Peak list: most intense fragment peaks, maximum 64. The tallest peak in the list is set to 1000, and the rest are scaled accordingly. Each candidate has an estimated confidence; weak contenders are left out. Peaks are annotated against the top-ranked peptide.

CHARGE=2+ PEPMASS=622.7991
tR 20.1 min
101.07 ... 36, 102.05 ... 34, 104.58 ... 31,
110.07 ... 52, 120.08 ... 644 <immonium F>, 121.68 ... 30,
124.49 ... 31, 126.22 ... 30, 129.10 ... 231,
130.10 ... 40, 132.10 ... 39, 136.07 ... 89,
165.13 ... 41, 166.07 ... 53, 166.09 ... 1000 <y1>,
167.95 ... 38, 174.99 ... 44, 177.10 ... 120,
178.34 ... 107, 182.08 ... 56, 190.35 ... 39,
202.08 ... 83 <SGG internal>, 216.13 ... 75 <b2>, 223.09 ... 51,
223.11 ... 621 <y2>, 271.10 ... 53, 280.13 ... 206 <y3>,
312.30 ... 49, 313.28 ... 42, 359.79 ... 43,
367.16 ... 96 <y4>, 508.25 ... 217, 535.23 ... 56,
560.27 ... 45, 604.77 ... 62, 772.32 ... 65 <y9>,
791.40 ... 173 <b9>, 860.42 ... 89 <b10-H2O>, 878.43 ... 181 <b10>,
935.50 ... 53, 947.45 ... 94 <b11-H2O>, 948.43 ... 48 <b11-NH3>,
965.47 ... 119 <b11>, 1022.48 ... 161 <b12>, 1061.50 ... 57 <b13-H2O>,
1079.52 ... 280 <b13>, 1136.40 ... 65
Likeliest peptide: SKGSLGGGFSSGGF (prob. 0.99)
Modifications: none
Chemical formula: C54H81N15O19
Monoisotopic mass: 1243.5833 Da
Intensity explained: 68%
Protein match: Keratin, type I cytoskeletal 10 (KRT10, P13645)
Organism: Homo sapiens
Order not fixed by the main ion series: S1-K2, G3-L5, G6-F9

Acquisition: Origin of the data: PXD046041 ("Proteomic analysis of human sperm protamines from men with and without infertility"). The origin of the sample is Homo sapiens. The sample: material: sperm; extract: acid-extracted protamines, gel bands of protamine 1 and 2. Digest: chymotrypsin. Tandem mass spectra were obtained on Orbitrap Fusion Lumos.